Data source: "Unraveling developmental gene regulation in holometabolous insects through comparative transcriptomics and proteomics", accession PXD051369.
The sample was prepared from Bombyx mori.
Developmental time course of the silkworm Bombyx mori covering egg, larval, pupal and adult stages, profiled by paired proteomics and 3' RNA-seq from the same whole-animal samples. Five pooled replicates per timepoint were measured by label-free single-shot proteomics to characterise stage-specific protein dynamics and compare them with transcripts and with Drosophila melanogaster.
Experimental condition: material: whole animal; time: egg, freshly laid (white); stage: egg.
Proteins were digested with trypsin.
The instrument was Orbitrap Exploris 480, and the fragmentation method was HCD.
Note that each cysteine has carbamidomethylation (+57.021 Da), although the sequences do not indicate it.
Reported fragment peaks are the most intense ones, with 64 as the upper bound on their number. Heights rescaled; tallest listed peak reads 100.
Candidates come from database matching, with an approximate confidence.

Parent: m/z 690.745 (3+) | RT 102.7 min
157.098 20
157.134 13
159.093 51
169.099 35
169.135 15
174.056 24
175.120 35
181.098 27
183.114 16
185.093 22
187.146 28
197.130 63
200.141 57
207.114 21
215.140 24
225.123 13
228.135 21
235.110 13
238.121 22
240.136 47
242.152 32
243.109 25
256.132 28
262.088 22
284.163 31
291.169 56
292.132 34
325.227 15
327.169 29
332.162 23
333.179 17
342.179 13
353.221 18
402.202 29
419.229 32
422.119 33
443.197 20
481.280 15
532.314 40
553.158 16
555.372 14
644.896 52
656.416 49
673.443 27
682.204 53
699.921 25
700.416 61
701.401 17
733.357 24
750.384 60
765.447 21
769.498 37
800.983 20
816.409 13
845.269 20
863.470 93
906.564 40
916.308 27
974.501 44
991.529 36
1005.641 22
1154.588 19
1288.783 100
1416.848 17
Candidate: LTSPAAIQPSVVHITGPLIR
Reliability: almost certain, 99%
Theoretical neutral mass: 2069.1997 Da; Bond coverage: 10 of 19; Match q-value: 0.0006; From protein: TOG domain-containing protein (A0A8R2LZP2); Protein positions: 2286-2305; Measured neutral mass: 2069.213 Da
Fragment matches: 175.120: y1 | 187.146: a2 | 197.130: b2-H2O | 215.140: b2 | 238.121: int SPA-H2O | 240.136: int PAA | 256.132: int SPA | 284.163: b3-H2O | 327.169: int SPAA | 353.221: int PAAI | 481.280: int PAAIQ | 555.372: y5 | 644.896: y12^2 | 656.416: y6 | 699.921: y13-H2O^2 | 700.416: y13-NH3^2 | 769.498: y7 | 800.983: y15^2 | 906.564: y8 | 1005.641: y9 | 1288.783: y12 | 1416.848: y13